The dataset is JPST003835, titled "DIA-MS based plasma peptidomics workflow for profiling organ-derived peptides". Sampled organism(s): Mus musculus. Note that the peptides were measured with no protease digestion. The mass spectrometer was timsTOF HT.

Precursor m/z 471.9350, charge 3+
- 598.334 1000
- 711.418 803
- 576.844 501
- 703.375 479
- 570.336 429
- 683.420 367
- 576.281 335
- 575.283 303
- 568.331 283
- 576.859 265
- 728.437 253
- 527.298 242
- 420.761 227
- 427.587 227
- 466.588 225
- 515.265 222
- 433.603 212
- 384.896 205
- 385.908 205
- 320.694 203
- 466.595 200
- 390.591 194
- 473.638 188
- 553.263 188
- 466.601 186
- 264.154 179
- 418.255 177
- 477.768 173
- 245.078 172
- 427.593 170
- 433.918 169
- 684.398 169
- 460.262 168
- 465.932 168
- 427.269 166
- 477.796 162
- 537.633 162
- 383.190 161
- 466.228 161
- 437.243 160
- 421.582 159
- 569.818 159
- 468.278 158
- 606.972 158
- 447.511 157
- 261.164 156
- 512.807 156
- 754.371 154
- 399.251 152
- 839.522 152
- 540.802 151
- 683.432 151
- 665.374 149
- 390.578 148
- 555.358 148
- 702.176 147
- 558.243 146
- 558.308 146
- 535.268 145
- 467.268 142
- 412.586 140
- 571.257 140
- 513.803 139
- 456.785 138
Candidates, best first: {"ERLQALKNAKQD": "confident"}
Modifications: none
Elemental formula: C59H104N20O20
Monoisotopic mass: 1412.7736 Da
Cleavages seen: 6 of 11
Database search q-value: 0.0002
Measured neutral mass: 1412.783 Da
Order taken from the database: E1-Q4, N8-A9, Q11-D12
Interpreted peaks:
- 598.334 1000 (b5)
- 711.418 803 (b6)
- 576.844 501 (b10++)
- 703.375 479 (y6)
- 570.336 429 (none)
- 683.420 367 (none)
- 576.281 335 (none)
- 575.283 303 (y5)
- 568.331 283 (b10-NH3++)
- 576.859 265 (none)
- 728.437 253 (none)
- 527.298 242 (b4)
- 420.761 227 (none)
- 427.587 227 (none)
- 466.588 225 (none)
- 515.265 222 (none)
- 433.603 212 (none)
- 384.896 205 (none)
- 385.908 205 (none)
- 320.694 203 (none)
- 466.595 200 (none)
- 390.591 194 (none)
- 473.638 188 (none)
- 553.263 188 (none)
- 466.601 186 (none)
- 264.154 179 (b4++)
- 418.255 177 (none)
- 477.768 173 (none)
- 245.078 172 (y2-NH3)
- 427.593 170 (none)
- 433.918 169 (none)
- 684.398 169 (none)
- 460.262 168 (none)
- 465.932 168 (precursor-H2O+++)
- 427.269 166 (internal-ALKN)
- 477.796 162 (none)
- 537.633 162 (none)
- 383.190 161 (none)
- 466.228 161 (none)
- 437.243 160 (none)
- 421.582 159 (none)
- 569.818 159 (none)
- 468.278 158 (b8-H2O++)
- 606.972 158 (none)
- 447.511 157 (none)
- 261.164 156 (none)
- 512.807 156 (b9++)
- 754.371 154 (none)
- 399.251 152 (none)
- 839.522 152 (b7)
- 540.802 151 (none)
- 683.432 151 (none)
- 665.374 149 (none)
- 390.578 148 (none)
- 555.358 148 (none)
- 702.176 147 (none)
- 558.243 146 (y5-NH3)
- 558.308 146 (none)
- 535.268 145 (none)
- 467.268 142 (none)
- 412.586 140 (none)
- 571.257 140 (none)
- 513.803 139 (none)
- 456.785 138 (none)